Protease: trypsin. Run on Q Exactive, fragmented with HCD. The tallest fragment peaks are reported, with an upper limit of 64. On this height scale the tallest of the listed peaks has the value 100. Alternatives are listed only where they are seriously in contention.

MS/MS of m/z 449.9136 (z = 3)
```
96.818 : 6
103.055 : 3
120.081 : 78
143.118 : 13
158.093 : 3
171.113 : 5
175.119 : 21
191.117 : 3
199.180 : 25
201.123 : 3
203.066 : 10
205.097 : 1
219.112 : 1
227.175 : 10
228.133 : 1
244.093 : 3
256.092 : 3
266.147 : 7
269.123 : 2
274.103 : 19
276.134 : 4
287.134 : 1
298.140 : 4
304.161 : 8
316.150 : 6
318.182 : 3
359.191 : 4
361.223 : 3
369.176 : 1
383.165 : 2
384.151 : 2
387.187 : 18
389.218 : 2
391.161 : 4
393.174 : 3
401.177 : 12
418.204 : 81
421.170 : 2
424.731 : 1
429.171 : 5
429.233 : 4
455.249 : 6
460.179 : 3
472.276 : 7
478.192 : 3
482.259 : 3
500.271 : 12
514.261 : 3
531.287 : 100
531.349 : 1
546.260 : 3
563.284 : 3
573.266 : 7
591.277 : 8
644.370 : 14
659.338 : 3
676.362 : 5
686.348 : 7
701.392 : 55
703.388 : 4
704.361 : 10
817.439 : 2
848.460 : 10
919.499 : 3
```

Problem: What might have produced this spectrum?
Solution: ILSDAFGLINER
Probability: 0.99

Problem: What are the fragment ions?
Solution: [(120.081, "F immonium"), (143.118, "GL-CO internal"), (158.093, "y1-NH3"), (171.113, "GL internal"), (175.119, "y1"), (191.117, "AF-CO internal"), (199.180, "a2"), (201.123, "LS internal"), (203.066, "SD internal"), (205.097, "FG internal"), (219.112, "AF internal"), (227.175, "b2"), (228.133, "IN internal"), (244.093, "NE internal"), (256.092, "SDA-H2O internal"), (266.147, "y4²⁺"), (274.103, "SDA internal"), (276.134, "AFG internal"), (287.134, "y2-NH3"), (298.140, "LSD-H2O internal"), (304.161, "y2"), (316.150, "LSD internal"), (318.182, "FGL internal"), (387.187, "LSDA internal"), (389.218, "AFGL internal"), (391.161, "DAFG internal"), (401.177, "y3-NH3"), (418.204, "y3"), (421.170, "SDAF internal"), (424.731, "y7²⁺"), (429.233, "b4"), (472.276, "a5"), (482.259, "b5-H2O"), (500.271, "b5"), (514.261, "y4-NH3"), (531.287, "y4"), (644.370, "y5"), (676.362, "a7"), (686.348, "b7-H2O"), (701.392, "y6"), (704.361, "b7"), (817.439, "b8"), (848.460, "y7"), (919.499, "y8")]

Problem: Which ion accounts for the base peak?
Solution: m/z 531.287 = y4; the last 4 residues (INER), charge 1+.

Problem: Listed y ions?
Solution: y1, y2, y3, y4, y5, y6, y7 and y8.

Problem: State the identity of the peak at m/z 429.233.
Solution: It is b4 at m/z 429.233: the first 4 residues (ILSD), charge 1+.